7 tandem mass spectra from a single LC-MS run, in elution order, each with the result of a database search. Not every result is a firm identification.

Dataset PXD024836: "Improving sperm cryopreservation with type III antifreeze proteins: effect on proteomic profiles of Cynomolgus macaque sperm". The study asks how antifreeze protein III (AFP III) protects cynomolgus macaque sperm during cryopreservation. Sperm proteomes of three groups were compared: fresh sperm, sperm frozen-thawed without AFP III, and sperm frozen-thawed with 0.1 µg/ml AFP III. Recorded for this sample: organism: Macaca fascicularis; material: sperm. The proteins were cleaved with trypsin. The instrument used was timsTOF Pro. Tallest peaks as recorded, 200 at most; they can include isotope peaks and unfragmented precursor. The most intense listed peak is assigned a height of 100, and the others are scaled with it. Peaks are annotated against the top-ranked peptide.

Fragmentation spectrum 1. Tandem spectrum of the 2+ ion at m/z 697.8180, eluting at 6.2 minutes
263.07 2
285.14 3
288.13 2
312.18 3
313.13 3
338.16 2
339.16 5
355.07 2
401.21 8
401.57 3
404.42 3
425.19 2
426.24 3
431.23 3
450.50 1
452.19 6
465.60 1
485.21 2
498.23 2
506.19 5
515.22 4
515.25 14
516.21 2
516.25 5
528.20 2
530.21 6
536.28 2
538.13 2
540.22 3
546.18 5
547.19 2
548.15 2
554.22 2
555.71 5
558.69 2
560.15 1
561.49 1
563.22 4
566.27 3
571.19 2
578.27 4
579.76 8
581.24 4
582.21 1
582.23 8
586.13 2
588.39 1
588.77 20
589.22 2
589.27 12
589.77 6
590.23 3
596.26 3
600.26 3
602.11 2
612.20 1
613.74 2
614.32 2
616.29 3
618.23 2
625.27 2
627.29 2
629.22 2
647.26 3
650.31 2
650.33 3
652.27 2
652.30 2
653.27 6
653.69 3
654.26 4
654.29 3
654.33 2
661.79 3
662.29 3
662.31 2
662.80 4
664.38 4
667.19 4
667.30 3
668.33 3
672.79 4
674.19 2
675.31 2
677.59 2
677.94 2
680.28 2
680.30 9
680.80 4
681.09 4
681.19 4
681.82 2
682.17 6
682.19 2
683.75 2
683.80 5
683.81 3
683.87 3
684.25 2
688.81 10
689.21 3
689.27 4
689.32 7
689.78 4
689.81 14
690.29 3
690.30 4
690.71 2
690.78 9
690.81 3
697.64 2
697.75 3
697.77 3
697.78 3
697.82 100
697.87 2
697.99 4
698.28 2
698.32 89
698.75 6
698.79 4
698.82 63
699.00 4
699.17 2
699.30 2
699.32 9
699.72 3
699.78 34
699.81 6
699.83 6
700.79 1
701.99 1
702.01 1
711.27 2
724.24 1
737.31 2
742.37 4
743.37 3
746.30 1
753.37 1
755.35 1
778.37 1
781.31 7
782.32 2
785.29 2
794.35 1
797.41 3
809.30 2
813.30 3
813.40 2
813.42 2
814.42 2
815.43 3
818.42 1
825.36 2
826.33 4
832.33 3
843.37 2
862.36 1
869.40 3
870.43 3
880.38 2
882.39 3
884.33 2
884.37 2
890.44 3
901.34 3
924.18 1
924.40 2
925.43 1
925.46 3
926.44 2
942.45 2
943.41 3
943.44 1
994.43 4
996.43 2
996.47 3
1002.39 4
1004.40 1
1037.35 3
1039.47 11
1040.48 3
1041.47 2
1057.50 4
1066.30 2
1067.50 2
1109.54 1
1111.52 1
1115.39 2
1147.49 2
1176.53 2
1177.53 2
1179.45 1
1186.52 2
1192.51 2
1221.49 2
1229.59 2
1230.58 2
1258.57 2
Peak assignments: y3 +PER at 401.21 | y4 +N at 515.25 | y5 +V at 614.32 | y6 +Q at 742.37 | y7 +A at 813.40 | y8 +E at 942.45 | y9 +N(-nh3) at 1039.47 | y10 +H at 1176.53 | y10^2 at 588.77 | y11^2 +F at 662.29 | b5 at 582.23 | b6 +A at 653.27 | b7 +Q at 781.31 | b8 +V at 880.38 | b9 +N at 994.43 | y4-NH3 at 498.23 | y8-NH3 at 925.46 | y10-H2O^2 at 579.76 | b3-H2O at 338.16 | b8-H2O at 862.36 | a6 at 625.27 | p-H2O^2 at 688.81 | p-NH3^2 at 689.32 | y4 isotope at 516.25 | y10^2 isotope at 589.27 | y10^2 2nd isotope at 589.77 | y6 isotope at 743.37 | b7 isotope at 782.32 | y9 isotope at 1040.48 | y9 2nd isotope at 1041.47 | y10 isotope at 1177.53
Peptide matches: {"AFHN(-nh3)EAQVNPER": 0.70}

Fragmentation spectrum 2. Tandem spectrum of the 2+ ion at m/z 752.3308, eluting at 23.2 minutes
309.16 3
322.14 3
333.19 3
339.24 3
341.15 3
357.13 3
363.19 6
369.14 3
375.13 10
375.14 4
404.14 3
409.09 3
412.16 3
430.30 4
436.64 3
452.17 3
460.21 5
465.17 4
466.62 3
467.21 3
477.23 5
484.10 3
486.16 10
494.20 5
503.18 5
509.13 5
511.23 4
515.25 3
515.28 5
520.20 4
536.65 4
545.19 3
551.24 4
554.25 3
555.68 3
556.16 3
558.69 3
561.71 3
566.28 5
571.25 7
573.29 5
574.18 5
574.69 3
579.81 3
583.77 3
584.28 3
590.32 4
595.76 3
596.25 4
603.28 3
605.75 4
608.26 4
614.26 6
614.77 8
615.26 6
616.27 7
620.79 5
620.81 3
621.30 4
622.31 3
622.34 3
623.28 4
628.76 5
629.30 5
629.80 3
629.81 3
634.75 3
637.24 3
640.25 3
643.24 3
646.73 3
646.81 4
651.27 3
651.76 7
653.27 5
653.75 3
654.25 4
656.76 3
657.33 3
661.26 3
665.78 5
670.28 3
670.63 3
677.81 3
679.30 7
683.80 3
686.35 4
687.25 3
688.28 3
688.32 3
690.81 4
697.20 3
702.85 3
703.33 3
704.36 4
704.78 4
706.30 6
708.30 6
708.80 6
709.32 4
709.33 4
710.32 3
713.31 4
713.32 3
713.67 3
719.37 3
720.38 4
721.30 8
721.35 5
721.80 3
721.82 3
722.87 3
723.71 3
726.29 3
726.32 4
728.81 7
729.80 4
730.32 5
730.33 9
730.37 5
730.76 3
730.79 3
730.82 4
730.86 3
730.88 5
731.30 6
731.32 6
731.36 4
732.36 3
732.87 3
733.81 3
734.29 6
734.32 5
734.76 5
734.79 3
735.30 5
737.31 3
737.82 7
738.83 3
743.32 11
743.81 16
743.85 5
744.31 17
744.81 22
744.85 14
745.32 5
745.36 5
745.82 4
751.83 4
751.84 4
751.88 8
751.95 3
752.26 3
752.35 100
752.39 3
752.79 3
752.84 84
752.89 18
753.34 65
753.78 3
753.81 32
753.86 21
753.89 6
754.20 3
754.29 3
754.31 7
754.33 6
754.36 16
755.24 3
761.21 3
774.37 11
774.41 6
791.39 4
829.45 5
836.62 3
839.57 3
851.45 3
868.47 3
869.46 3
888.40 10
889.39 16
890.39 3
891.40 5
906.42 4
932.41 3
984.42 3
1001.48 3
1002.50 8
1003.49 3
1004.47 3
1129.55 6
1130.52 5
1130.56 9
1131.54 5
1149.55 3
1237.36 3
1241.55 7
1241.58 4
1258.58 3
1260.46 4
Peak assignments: y3 +STR at 363.19 | y4 +N at 477.23 | y5 +L at 590.32 | y6 +N at 704.36 | y7 +S at 791.39 | y8 +D(-h2o) at 888.40 | y9 +L at 1001.48 | y10 +Q at 1129.55 | y11^2 +Q at 629.30 | b3 +DMQ at 375.13 | b4 +Q at 503.18 | b5 +L at 616.27 | y4-NH3 at 460.21 | y5-NH3 at 573.29 | y6-H2O at 686.35 | y7-NH3 at 774.37 | y11-NH3^2 at 620.79 | b4-NH3 at 486.16 | p-H2O^2 at 743.32 | p-NH3^2 at 743.81 | y11-NH3^2 isotope at 621.30 | p-NH3^2 isotope at 744.31 | p-NH3^2 2nd isotope at 744.81 | p-NH3^2 3rd isotope at 745.32 | y10 isotope at 1130.56
Peptide matches: {"DMQQLD(-h2o)SNLNSTR": 0.80, "DMQQLDS(-h2o)NLNSTR": 0.05}
These differ only in where the modification sits.

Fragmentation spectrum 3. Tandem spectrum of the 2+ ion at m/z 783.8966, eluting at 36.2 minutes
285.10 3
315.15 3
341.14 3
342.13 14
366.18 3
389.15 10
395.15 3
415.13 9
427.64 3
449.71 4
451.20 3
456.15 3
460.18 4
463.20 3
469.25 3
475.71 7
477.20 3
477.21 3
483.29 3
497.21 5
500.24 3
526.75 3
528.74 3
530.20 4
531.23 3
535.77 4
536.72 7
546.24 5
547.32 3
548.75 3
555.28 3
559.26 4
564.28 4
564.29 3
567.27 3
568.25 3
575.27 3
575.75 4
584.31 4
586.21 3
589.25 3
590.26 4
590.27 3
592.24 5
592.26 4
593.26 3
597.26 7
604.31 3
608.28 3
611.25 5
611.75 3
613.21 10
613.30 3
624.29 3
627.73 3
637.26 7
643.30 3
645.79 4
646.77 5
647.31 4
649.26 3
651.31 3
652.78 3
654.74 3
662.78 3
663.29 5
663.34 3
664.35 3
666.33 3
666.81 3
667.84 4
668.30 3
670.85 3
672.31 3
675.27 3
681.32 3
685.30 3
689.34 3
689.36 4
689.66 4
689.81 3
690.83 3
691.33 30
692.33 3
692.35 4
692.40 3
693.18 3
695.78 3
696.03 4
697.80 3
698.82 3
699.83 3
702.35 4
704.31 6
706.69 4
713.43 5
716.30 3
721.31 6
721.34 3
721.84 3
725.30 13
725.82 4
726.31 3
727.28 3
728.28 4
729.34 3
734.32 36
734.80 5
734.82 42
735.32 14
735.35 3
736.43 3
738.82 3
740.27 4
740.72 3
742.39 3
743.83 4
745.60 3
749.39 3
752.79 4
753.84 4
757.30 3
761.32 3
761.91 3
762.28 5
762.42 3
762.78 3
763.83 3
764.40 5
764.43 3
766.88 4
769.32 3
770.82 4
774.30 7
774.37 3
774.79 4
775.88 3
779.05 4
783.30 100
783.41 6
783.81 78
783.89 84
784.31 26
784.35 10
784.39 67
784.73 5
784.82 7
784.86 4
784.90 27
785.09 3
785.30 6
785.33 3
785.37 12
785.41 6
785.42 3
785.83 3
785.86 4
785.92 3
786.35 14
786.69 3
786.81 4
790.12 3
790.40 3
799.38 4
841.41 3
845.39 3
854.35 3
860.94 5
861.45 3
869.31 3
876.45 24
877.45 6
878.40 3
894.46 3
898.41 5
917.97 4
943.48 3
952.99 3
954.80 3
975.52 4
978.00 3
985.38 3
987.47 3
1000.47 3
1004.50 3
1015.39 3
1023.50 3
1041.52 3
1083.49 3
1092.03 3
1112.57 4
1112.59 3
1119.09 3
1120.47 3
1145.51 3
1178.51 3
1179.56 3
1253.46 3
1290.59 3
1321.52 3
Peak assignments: y7 at 876.45 | y8 +V at 975.52 | y9 +H at 1112.57 | y11^2 +DI at 670.85 | b3 +PED at 342.13 | b5 +IH at 592.26 | b6 +V at 691.33 | a5 at 564.28 | a6 at 663.34 | p^2 at 783.89 | b5 isotope at 593.26 | b6 isotope at 692.33 | p^2 isotope at 784.39 | y7 isotope at 877.45
Peptide matches: {"PEDIHVPNIYVDR": 0.50}

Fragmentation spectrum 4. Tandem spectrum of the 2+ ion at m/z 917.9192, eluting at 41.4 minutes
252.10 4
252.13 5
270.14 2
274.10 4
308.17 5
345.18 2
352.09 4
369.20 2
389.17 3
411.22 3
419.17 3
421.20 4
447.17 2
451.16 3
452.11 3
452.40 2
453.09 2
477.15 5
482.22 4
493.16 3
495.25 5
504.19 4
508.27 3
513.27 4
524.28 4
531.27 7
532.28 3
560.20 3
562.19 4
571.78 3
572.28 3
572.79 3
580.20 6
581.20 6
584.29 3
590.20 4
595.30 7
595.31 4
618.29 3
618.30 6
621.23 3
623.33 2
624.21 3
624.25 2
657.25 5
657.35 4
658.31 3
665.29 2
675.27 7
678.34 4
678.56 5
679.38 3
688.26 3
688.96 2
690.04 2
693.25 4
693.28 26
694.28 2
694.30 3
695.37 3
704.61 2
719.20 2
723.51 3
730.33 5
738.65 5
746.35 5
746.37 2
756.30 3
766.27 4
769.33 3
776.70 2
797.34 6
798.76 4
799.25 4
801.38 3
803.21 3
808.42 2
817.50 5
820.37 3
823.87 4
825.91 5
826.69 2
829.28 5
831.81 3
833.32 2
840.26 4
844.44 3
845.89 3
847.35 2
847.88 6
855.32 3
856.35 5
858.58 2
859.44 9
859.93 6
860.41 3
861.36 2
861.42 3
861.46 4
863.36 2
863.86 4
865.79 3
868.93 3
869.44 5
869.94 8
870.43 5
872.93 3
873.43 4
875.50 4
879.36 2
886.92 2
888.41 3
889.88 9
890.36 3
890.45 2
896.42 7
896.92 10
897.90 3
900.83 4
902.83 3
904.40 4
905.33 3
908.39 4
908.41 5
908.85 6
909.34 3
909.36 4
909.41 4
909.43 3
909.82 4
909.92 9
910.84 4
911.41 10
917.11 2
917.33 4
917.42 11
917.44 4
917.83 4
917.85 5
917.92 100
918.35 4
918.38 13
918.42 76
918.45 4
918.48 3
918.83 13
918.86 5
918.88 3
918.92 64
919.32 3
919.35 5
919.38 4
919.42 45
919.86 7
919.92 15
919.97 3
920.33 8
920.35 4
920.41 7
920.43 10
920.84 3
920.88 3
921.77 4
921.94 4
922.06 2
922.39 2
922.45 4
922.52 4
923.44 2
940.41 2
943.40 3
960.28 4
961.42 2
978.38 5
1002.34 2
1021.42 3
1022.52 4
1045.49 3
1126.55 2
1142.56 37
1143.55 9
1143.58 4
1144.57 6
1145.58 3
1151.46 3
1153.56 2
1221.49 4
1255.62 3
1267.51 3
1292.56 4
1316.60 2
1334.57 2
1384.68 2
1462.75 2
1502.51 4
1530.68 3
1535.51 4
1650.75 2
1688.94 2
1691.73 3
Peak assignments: y5 at 531.27 | y6 +S at 618.30 | y7 +Q at 746.35 | y8 +I at 859.44 | y10 +GE at 1045.49 | y11 +P at 1142.56 | y11^2 at 571.78 | y12 +L at 1255.62 | y13 +E at 1384.68 | b3 +S(ph)PS at 352.09 | b4 +V at 451.16 | b5 +E at 580.20 | b6 +L at 693.28 | b8 +PG at 847.35 | y5-H2O at 513.27 | y16-NH3^2 at 825.91 | b5-H3PO4 at 482.22 | b5-H2O at 562.19 | b6-H3PO4 at 595.31 | b6-H2O at 675.27 | p-H3PO4^2 at 868.93 | p^2 at 917.92 | y5 isotope at 532.28 | y11^2 isotope at 572.28 | b6 isotope at 694.28 | p^2 isotope at 918.42 | y11 isotope at 1143.55
Peptide matches: {"S(ph)PSVELPGEIQSPSAEK": 0.60, "SPS(ph)VELPGEIQSPSAEK": 0.35}
These differ only in where the modification sits.

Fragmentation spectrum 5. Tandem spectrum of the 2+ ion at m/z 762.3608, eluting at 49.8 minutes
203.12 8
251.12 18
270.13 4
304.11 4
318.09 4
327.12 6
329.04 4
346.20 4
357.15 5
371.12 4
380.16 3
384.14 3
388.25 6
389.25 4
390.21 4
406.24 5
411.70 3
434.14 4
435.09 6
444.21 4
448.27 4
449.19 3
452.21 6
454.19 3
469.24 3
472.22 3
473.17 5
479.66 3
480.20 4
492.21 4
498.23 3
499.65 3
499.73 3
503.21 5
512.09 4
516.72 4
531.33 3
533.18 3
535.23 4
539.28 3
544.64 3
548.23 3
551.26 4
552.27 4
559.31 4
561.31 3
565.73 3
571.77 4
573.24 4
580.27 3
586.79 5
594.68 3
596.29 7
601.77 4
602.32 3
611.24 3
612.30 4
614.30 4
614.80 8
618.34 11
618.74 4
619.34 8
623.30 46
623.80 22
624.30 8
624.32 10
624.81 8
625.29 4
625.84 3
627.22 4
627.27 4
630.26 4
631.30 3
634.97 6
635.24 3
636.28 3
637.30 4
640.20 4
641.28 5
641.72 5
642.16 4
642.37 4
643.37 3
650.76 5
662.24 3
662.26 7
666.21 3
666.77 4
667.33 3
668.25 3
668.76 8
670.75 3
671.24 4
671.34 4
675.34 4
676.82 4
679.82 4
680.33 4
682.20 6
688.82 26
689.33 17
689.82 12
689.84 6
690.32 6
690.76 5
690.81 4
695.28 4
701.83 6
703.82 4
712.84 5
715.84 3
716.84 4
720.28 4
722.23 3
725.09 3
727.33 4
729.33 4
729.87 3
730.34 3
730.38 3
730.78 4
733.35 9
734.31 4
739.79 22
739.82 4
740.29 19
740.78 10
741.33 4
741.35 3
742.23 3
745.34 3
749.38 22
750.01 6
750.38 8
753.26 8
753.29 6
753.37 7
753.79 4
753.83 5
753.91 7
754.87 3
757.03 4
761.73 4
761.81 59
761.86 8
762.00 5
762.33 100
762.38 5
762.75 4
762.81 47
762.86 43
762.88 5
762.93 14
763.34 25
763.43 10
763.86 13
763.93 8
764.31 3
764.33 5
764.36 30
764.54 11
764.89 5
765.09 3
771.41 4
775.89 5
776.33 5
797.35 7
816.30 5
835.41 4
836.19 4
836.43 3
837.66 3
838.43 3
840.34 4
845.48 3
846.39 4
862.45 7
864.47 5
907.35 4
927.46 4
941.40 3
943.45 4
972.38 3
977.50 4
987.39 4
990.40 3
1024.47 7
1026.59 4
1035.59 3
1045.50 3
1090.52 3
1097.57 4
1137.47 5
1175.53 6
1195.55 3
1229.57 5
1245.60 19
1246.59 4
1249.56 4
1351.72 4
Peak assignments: y3 +LQK at 388.25 | y5 +TE at 618.34 | y6 +M at 749.38 | y7 +L at 862.45 | y8 +D at 977.50 | y11 +AT(-h2o)N at 1245.60 | y11^2 at 623.30 | y12^2 +M at 688.82 | b6 at 662.26 | b11 at 1249.56 | y11-H2O^2 at 614.30 | y11-NH3^2 at 614.80 | y12-H2O^2 at 679.82 | b9-NH3 at 990.40 | a2 at 251.12 | p-NH3^2 at 753.83 | y5 isotope at 619.34 | y11^2 isotope at 623.80 | y11^2 2nd isotope at 624.30 | y11^2 3rd isotope at 624.81 | y12-H2O^2 isotope at 680.33 | y12^2 isotope at 689.33 | y12^2 2nd isotope at 689.82 | y12^2 3rd isotope at 690.32 | y6 isotope at 750.38
Peptide matches: {"FMAT(-h2o)NDLMTELQK": 0.70, "FMATND(-h2o)LMTELQK": 0.15}
These differ only in where the modification sits.

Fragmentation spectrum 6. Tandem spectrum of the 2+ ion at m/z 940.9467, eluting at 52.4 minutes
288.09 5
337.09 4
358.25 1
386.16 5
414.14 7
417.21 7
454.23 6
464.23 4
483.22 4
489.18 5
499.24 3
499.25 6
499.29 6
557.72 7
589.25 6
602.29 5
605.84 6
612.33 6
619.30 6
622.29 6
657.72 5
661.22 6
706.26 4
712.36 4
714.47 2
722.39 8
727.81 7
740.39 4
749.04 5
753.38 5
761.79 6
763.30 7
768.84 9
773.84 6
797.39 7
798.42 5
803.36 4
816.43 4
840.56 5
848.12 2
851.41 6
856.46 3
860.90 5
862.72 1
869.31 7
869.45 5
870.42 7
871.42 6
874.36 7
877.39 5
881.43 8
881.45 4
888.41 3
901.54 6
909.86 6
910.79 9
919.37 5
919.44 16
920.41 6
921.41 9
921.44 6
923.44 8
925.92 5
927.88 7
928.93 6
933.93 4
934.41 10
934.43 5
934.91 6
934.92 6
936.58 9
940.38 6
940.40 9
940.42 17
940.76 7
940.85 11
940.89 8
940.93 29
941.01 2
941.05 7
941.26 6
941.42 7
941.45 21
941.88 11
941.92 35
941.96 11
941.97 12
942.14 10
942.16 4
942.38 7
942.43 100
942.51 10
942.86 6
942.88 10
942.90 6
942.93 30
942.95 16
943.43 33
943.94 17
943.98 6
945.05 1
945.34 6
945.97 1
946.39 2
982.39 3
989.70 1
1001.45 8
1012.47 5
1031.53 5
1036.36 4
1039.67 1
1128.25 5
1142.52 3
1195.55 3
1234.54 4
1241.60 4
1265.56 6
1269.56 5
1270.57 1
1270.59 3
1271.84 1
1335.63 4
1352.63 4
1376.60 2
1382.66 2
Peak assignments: y7 at 753.38 | y8 +Q at 881.45 | y9 +M at 1012.47 | y11 +QE at 1269.56 | y12 +L at 1382.66 | b4 at 386.16 | b5 +L at 499.25 | b6 +L at 612.33 | b7 +Q at 740.39 | b8 +E at 869.45 | b11 +MQI at 1241.60 | y6-H2O at 622.29 | b7-H2O at 722.39 | b8-H2O at 851.41 | b12-NH3 at 1352.63 | y11 isotope at 1270.57
Peptide matches: {"DGNVLLQEMQIQHPTAS": 0.85}

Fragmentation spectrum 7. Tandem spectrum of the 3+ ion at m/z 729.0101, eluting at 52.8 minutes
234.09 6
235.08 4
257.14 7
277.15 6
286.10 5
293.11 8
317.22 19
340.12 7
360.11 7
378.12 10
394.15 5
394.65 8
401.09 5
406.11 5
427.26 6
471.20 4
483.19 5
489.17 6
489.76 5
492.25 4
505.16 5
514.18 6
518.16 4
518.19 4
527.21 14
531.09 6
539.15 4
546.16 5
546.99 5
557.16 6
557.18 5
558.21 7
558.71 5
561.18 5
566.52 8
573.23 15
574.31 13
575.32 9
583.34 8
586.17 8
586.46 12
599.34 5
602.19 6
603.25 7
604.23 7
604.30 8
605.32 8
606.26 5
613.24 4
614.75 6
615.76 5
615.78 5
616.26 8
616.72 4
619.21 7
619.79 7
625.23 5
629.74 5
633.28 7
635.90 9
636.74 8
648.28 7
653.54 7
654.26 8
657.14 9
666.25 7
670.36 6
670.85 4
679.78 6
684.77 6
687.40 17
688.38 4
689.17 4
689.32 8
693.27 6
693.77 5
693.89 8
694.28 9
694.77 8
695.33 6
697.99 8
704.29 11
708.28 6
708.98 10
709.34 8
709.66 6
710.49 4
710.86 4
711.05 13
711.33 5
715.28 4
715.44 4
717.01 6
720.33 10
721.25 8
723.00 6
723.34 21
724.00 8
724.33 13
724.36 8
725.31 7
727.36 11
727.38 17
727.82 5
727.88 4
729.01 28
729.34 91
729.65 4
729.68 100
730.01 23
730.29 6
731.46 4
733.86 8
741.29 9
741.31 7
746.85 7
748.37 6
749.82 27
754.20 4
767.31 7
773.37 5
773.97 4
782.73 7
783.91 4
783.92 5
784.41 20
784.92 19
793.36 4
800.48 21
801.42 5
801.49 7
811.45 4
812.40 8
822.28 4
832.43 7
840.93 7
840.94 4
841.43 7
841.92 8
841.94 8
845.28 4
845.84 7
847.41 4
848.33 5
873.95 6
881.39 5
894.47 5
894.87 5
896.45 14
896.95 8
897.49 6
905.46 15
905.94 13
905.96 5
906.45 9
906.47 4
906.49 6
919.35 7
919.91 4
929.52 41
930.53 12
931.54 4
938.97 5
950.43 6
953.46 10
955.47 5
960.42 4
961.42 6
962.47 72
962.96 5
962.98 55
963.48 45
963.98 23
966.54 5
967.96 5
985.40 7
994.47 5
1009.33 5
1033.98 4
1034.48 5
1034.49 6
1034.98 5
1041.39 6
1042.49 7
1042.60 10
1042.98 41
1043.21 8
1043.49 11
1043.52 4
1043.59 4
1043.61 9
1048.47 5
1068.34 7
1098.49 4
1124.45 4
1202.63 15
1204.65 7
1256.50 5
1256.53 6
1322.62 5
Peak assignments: y3 +VAK at 317.22 | y5 +EQ at 574.31 | y6 +I at 687.40 | y7 +L at 800.48 | y8 +E at 929.52 | y9 +L at 1042.60 | y10 +C(cam) at 1202.63 | y11^2 +H at 670.36 | y12^2 +N at 727.38 | y13^2 +L at 783.91 | y14^2 +N at 840.93 | y16^2 +DQ at 962.47 | y17^2 +C(cam) at 1042.49 | y17^3 at 695.33 | b4 at 505.16 | b5 +N at 619.21 | b10 at 1256.50 | b11^2 +E at 693.27 | b12^2 +L at 749.82 | y4-H2O at 427.26 | y14-NH3^2 at 832.43 | y15-NH3^2 at 896.45 | y16-H2O^2 at 953.46 | y17-NH3^2 at 1033.98 | b5-NH3 at 602.19 | b8-H2O^2 at 483.19 | b11-NH3^2 at 684.77 | b12-NH3^2 at 741.31 | a2 at 234.09 | p-H2O^3 at 723.00 | p-NH3^3 at 723.34 | p^3 at 729.01 | int(C(cam)DQN) at 518.16 | b11^2 isotope at 693.77 | y12^2 isotope at 727.88 | y7 isotope at 801.49 | y14^2 isotope at 841.43 | y14^2 2nd isotope at 841.94 | y15-NH3^2 isotope at 896.95 | y8 isotope at 930.53 | y8 2nd isotope at 931.54 | y16^2 isotope at 962.98 | y16^2 2nd isotope at 963.48 | y16^2 3rd isotope at 963.98 | y17-NH3^2 isotope at 1034.48 | y17-NH3^2 2nd isotope at 1034.98
Peptide matches: {"TC(cam)DQNLNHC(cam)LELIEQVAK": 0.99}